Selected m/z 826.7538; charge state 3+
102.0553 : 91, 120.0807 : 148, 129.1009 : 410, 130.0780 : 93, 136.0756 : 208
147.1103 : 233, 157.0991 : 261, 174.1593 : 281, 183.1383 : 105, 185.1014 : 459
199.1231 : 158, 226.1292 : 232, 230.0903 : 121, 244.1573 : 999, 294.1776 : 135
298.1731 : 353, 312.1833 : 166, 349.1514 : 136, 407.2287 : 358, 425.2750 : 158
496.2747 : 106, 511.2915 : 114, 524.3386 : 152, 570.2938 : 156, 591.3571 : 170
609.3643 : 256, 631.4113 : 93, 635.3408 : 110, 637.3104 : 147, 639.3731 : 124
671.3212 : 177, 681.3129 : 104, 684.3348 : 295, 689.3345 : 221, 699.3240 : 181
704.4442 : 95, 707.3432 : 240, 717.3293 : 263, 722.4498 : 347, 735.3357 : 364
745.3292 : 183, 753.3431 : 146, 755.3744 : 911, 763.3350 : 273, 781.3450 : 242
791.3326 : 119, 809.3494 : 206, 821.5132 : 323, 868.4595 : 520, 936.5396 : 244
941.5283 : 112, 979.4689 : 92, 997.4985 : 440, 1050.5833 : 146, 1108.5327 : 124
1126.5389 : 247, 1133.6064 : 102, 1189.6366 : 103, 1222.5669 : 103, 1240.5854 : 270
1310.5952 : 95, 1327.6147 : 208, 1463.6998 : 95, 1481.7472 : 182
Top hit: no peptide assigned

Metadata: The protein sample was treated with trypsin for digestion.